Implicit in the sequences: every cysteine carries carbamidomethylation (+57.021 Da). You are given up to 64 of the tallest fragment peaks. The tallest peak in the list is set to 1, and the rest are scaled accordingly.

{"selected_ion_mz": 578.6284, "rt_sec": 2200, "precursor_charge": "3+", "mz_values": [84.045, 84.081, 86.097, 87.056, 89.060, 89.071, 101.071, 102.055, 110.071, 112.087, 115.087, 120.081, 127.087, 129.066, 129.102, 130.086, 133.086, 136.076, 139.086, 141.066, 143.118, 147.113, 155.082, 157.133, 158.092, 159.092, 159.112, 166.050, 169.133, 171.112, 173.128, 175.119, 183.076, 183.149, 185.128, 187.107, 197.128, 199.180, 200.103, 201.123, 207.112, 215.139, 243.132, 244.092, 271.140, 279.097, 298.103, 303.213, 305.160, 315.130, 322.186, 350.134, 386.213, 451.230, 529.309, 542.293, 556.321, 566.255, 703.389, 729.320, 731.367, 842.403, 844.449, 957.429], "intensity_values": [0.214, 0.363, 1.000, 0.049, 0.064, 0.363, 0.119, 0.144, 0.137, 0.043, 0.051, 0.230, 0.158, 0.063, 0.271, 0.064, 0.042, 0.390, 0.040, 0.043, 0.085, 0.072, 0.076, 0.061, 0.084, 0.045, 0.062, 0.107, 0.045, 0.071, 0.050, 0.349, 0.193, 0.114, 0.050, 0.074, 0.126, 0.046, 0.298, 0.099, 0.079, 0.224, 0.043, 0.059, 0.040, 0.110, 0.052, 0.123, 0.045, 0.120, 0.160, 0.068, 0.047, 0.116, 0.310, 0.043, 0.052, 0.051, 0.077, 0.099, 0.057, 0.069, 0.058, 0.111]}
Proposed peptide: ELAQAYDVLSDPEKR
Confidence: 0.90
Mods: none | Formula: C75H120N20O27 | Mass error: +0.1 ppm | Cleavages seen: 6 of 14 | Neutral mass: 1732.863 Da | Order not fixed by the main ion series: E1-L2, A3-V8, S10-D11, P12-E13
Assignments:
| m/z | ion |
|---|---|
| 84.045 | Imm-E-H2O |
| 84.081 | Imm-K-NH3 |
| 86.097 | Imm-L/I |
| 101.071 | Imm-Q |
| 102.055 | a(1) |
| 112.087 | Imm-R-NH3 |
| 136.076 | Imm-Y |
| 158.092 | y(1)-NH3 |
| 175.119 | y(1) |
| 215.139 | a(2) |
| 243.132 | b(2) |
| 271.140 | int. AQA |
| 303.213 | y(2) |
| 350.134 | int. AYD |
| 529.309 | y(4) |
| 731.367 | y(6) |
| 844.449 | y(7) |
Apparently also in the isolation window: AQDIYDEFR, 2+, precursor 578.77. Ions: b(2) 200.103, b(3) 315.130, y(2) 322.186, y(3) 451.230, y(4) 566.255, y(5) 729.320, y(6) 842.403, y(7) 957.429

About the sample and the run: Digestion enzyme: trypsin. Frag. method: HCD.